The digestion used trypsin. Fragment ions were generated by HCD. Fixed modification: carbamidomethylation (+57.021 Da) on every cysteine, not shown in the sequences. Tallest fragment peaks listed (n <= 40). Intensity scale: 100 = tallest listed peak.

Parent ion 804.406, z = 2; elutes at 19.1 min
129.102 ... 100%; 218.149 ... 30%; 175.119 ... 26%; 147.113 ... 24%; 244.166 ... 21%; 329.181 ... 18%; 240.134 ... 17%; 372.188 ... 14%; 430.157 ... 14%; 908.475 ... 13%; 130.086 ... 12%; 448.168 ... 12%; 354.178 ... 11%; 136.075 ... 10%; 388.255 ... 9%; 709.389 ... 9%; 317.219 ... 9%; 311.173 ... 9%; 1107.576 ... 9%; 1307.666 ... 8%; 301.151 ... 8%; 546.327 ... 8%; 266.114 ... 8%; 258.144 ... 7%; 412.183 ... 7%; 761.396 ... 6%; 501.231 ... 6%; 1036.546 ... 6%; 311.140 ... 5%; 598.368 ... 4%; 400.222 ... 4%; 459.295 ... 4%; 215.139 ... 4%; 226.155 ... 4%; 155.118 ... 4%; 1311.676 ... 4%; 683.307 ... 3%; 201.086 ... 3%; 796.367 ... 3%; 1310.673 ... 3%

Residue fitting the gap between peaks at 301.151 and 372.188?
The difference is 71.037, which corresponds to alanine (A), residue mass 71.037.

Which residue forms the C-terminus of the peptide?
Lysine [K].

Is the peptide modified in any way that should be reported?
Yes, this peptide has carbamylation on the N-terminus.

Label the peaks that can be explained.
* 147.113 = y1 +K
* 218.149 = y2 +A
* 317.219 = y3 +V
* 388.255 = y4 +A
* 459.295 = y5 +A
* 546.327 = y6 +S
* 709.389 = y7 +Y
* 908.475 = y9 +AQ
* 1036.546 = y10 +Q
* 1107.576 = y11 +A
* 1307.666 = y13 +AE
* 301.151 = b2 +[Carbamyl]-EK
* 372.188 = b3 +A
* 501.231 = b4 +E
* 129.102 = y1-H2O
* 130.086 = y1-NH3
* 354.178 = b3-H2O
* 683.307 = b6-NH3
* 201.086 = internal-AE
* 311.173 = internal-KAE-H2O
* 329.181 = internal-KAE
* 400.222 = internal-KAEA
* 136.075 = Y immonium

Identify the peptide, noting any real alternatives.
[Carbamyl]-EKAEAQAQYSAAVAK
Confidence in the match: 99%
Other candidates: -

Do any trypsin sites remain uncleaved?
Cleavage was missed after K2, for a total of 1.